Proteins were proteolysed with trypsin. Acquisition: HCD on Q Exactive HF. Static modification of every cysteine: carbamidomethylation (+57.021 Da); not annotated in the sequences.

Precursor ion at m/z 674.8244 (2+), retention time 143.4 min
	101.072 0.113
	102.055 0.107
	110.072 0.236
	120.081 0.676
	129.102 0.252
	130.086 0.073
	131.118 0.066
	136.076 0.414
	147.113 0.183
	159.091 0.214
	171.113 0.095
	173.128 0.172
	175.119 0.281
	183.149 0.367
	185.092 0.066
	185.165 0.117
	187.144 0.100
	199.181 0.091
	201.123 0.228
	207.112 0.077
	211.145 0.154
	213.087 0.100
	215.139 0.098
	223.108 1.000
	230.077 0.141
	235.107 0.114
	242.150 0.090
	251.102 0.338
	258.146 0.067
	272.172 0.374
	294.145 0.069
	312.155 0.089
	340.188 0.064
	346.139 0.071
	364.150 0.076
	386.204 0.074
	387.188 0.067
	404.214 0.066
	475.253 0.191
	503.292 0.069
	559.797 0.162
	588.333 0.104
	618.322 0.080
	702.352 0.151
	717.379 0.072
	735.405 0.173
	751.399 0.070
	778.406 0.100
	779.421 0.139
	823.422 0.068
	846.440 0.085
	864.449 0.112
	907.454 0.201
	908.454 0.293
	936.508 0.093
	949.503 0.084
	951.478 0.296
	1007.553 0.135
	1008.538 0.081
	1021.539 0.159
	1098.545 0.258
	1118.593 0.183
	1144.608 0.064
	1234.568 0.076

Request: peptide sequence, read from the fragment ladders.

Precursor m/z = 674.8244, charge = 2+, neutral mass = 1347.634 Da.

For the y series, read from the C-terminus and start from water plus a proton (19.018):
y1 147.113: +128.095 = K
y3 404.214: +257.101 = a gap that fits A + W, or C(+57.02) + P, or E + Q (order open)
y4 475.253: +71.039 = A
y5 588.333: +113.080 = L/I
y6 735.405: +147.072 = F
y7 864.449: +129.044 = E
y8 951.478: +87.029 = S
y9 1098.545: +147.067 = F
Between the last y ion and the whole peptide (MH+): 250.10 = a gap that fits S + Y (order open)

Putting the steps together: {250.10}FSEFLA{257.101}K. This is not a full sequence. L is written for L/I.

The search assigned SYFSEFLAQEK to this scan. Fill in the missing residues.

250.10 Da is SY, whose residues add up to 250.095.
257.101 Da is QE, whose residues add up to 257.101.
Peptide mass: 1347.635 Da (calculated).

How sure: 99%
Identified fragments: 101.07 immonium Q | 102.06 immonium E | 120.08 immonium F | 129.10 y1-H2O | 130.09 y1-NH3 | 136.08 immonium Y | 147.11 y1 | 207.11 int(FS-CO) | 223.11 a2 | 235.11 int(FS) | 251.10 b2 | 258.15 y2-H2O | 346.14 int(FSE-H2O) | 364.15 int(FSE) | 386.20 y3-H2O | 387.19 y3-NH3 | 404.21 y3 | 475.25 y4 | 588.33 y5 | 735.41 y6 | 846.44 y7-H2O | 864.45 y7 | 951.48 y8 | 1098.55 y9